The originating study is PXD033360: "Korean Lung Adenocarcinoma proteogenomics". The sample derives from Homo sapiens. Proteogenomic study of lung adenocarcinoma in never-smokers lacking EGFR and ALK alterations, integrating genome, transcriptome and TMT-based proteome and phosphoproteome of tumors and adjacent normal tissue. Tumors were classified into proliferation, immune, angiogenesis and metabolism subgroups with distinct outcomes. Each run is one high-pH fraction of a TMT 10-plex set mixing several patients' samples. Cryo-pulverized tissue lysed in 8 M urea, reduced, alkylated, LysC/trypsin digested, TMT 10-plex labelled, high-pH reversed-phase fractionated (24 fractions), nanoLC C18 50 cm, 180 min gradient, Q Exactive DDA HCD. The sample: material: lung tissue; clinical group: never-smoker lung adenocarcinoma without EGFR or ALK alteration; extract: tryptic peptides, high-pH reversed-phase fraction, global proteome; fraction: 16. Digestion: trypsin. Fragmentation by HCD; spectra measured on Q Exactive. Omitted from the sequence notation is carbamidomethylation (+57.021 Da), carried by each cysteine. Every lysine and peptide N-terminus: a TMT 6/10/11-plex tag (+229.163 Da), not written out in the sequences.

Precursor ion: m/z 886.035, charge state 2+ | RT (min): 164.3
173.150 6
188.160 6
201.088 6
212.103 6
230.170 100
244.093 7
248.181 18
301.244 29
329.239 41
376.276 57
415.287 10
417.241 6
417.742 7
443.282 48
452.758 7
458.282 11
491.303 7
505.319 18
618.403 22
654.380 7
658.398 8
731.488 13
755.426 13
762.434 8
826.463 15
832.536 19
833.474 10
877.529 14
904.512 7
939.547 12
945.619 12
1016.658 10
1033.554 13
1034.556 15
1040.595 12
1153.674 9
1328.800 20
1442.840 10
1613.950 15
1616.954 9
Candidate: VNPNTALTLLEK
Conf.: fairly high
Alternatives: none close
Intensity explained: 75%; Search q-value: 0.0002; Protein: Exocyst complex component 6 (EXOC6, Q8TAG9); Species: Homo sapiens; Precursor neutral mass: 1770.055 Da
Fragment matches: internal NP 212.103, intact tag 230.170, a1 301.244, b1 329.239, y1 376.276, a2 415.287, b2 443.282, y2 505.319, y3 618.403, b4 654.380, y4 731.488, b5 755.426, b6 826.463, y5 832.536, precursor-NH3^2 877.529, b7 939.547, y6 945.619, y7 1016.658, b8 1040.595, b9 1153.674, y10 1328.800, y11 1442.840